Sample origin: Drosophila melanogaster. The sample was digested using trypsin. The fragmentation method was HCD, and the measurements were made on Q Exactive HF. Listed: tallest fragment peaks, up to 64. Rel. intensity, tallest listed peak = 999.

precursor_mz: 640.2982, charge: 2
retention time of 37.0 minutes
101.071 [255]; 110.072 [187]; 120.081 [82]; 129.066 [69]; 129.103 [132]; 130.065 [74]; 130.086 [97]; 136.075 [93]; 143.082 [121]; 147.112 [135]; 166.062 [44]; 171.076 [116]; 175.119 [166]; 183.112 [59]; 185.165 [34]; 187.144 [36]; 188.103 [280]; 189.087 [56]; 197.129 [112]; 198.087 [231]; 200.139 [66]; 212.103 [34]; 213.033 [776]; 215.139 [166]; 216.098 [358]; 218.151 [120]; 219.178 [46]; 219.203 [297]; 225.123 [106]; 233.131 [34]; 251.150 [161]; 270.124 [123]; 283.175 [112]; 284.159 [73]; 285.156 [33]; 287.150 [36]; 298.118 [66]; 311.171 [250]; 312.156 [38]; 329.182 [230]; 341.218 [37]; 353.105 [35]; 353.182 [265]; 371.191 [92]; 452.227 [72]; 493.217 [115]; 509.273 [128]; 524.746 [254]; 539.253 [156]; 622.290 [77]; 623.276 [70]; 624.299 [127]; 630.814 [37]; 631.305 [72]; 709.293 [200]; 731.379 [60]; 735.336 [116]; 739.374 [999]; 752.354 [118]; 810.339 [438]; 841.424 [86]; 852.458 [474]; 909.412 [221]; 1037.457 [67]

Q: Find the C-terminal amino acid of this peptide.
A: It is arginine (R).

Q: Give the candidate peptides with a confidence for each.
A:
1. ELQVTSESAC[Carbamidomethyl]R, 90%

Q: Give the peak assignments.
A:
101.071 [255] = immonium Q; 110.072 [187] = unassigned; 120.081 [82] = unassigned; 129.066 [69] = unassigned; 129.103 [132] = unassigned; 130.065 [74] = unassigned; 130.086 [97] = unassigned; 136.075 [93] = unassigned; 143.082 [121] = unassigned; 147.112 [135] = unassigned; 166.062 [44] = unassigned; 171.076 [116] = unassigned; 175.119 [166] = y1; 183.112 [59] = unassigned; 185.165 [34] = unassigned; 187.144 [36] = unassigned; 188.103 [280] = unassigned; 189.087 [56] = unassigned; 197.129 [112] = unassigned; 198.087 [231] = unassigned; 200.139 [66] = unassigned; 212.103 [34] = unassigned; 213.033 [776] = unassigned; 215.139 [166] = a2; 216.098 [358] = unassigned; 218.151 [120] = unassigned; 219.178 [46] = unassigned; 219.203 [297] = unassigned; 225.123 [106] = b2-18; 233.131 [34] = unassigned; 251.150 [161] = unassigned; 270.124 [123] = unassigned; 283.175 [112] = unassigned; 284.159 [73] = unassigned; 285.156 [33] = unassigned; 287.150 [36] = unassigned; 298.118 [66] = unassigned; 311.171 [250] = unassigned; 312.156 [38] = unassigned; 329.182 [230] = unassigned; 341.218 [37] = unassigned; 353.105 [35] = unassigned; 353.182 [265] = b3-18; 371.191 [92] = b3; 452.227 [72] = unassigned; 493.217 [115] = y4; 509.273 [128] = unassigned; 524.746 [254] = unassigned; 539.253 [156] = unassigned; 622.290 [77] = unassigned; 623.276 [70] = unassigned; 624.299 [127] = unassigned; 630.814 [37] = unassigned; 631.305 [72] = unassigned; 709.293 [200] = y6; 731.379 [60] = unassigned; 735.336 [116] = unassigned; 739.374 [999] = unassigned; 752.354 [118] = unassigned; 810.339 [438] = y7; 841.424 [86] = unassigned; 852.458 [474] = unassigned; 909.412 [221] = y8; 1037.457 [67] = y9

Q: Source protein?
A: RE15579p (tyn, Q8MS37), residues 251 to 261; number of other genes with the same peptide: 1.

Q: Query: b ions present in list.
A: b3.

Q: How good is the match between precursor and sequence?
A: Calculated m/z 640.3010 implies an error of -4.3 ppm.